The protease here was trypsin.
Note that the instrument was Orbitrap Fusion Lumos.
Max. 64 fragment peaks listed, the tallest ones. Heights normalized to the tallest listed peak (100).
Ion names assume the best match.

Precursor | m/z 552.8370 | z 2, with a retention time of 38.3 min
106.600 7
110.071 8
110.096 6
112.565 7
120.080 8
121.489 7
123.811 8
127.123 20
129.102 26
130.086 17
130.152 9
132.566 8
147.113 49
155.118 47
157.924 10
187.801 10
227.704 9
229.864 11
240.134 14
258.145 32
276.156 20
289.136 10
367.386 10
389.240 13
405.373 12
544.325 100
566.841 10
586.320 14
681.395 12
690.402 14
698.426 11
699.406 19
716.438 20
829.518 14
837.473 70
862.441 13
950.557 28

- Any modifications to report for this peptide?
  Yes. The peptide carries the following: an acetaldehyde adduct on the N-terminus.

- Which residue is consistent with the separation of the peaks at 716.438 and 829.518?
  For a gap of 113.080, the match is leucine or isoleucine (L/I), with residue mass 113.084.

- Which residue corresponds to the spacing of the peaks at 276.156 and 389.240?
  The observed gap, 113.084, agrees with the residue mass of leucine or isoleucine (L/I), 113.084.

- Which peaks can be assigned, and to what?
  y1 at 147.11, y2 at 276.16, y3 at 389.24, y6 at 690.40, y7 at 837.47, y8 at 950.56, b1 at 155.12, b6 at 716.44, b7 at 829.52, y1-18 at 129.10, y1-17 at 130.09, y2-18 at 258.15, b5-17 at 586.32, b6-18 at 698.43, b6-17 at 699.41, a1 at 127.12, precursor-17^2+ at 544.33, F immonium at 120.08

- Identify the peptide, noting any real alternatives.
  (+26)-KLFSTLLEK (high)

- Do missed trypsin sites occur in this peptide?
  The peptide has 1, after K1.